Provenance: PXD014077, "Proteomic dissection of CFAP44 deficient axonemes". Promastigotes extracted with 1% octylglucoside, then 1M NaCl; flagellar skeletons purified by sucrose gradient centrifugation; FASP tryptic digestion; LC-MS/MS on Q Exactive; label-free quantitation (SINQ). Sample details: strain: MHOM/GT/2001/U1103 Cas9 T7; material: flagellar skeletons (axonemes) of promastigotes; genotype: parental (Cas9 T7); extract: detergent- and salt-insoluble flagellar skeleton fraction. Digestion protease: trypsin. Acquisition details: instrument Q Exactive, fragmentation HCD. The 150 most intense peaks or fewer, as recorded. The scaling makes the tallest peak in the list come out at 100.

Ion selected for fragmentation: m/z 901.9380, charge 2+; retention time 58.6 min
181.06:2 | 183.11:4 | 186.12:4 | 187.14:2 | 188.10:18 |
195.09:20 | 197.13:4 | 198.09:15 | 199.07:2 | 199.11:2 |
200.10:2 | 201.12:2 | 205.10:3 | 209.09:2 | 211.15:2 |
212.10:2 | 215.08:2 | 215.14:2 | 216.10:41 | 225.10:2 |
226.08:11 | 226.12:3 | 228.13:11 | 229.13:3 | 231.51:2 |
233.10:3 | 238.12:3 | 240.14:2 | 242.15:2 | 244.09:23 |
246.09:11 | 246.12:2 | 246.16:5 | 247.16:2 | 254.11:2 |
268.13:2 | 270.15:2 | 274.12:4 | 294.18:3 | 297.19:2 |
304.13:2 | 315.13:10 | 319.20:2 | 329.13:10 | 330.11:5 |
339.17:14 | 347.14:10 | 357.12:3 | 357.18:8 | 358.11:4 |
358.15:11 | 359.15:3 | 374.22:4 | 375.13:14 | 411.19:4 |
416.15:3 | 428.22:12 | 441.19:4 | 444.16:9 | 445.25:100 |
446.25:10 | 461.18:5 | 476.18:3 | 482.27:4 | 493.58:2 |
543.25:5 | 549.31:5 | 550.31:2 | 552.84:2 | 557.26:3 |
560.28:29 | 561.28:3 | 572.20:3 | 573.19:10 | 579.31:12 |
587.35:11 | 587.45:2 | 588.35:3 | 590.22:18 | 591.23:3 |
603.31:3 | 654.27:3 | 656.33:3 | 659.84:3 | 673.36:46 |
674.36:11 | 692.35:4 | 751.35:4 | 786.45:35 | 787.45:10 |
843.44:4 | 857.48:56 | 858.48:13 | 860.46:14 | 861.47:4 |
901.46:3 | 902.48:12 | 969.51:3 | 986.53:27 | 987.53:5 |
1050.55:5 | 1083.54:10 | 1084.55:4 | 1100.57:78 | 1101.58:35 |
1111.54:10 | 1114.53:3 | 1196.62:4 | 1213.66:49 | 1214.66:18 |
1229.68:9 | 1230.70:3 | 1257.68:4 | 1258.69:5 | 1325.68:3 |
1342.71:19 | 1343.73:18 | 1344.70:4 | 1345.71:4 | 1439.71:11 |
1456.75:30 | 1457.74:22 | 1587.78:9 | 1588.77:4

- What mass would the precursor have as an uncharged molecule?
  1801.861 Da; that is (m/z − 1.00728) times 2.

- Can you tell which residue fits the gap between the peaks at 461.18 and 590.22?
  gap=129.04; residue=glutamate (E); residue mass=129.04

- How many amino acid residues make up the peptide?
  Residues: 16.

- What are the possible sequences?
  NTMNEINEAILDAQAR, 99%

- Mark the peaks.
  445.25 y4+ | 1100.57 y10+ | 857.48 y8+ | 1213.66 y11+ | 673.36 y6+ | 216.10 b2+ | 786.45 y7+ | 1101.58 y10+ M+1 | 1456.75 y13+ | 560.28 y5+ | 986.53 y9+ | 244.09 internal NE | 1457.74 y13+ M+1 | 1342.71 y12+ | 1214.66 y11+ M+1 | 590.22 b5+ | 188.10 a2+ | 198.09 b2-H2O+ | 375.13 internal MNE | 339.17 internal NEI-H2O | 858.48 y8+ M+1 | 428.22 internal INEA | 228.13 internal IN | 1439.71 y13-NH3+ | 246.09 internal MN | 674.36 y6+ M+1 | 226.08 internal NE-H2O | 329.13 b3-H2O+ | 446.25 y4+ M+1 | 1083.54 y10-NH3+ | 315.13 internal NEA | 573.19 b5-NH3+ | 787.45 y7+ M+1 | 347.14 b3+ | 444.16 b4-NH3+ | 1587.78 y14+ | 357.18 internal NEI | 987.53 y9+ M+1 | 543.25 y5-NH3+ | 246.16 y2+ | 461.18 b4+ | 330.11 b3-NH3+ | 374.22 y3+ | 1084.55 y10-NH3+ M+1 | 1196.62 y11-NH3+ | 205.10 internal TM-CO | 233.10 internal TM | 1325.68 y12-NH3+ | 969.51 y9-NH3+ | 561.28 y5+ M+1 | 476.18 internal TMNE | 229.13 y2-NH3+ | 656.33 y6-NH3+ | 591.23 b5+ M+1 | 199.07 b2-NH3+ | 200.10 internal AQ | 215.08 internal TM-H2O

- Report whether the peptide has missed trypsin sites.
  Missed sites: 0.

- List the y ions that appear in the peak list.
  y2, y3, y4, y5, y6, y7, y8, y9, y10, y11, y12, y13 and y14.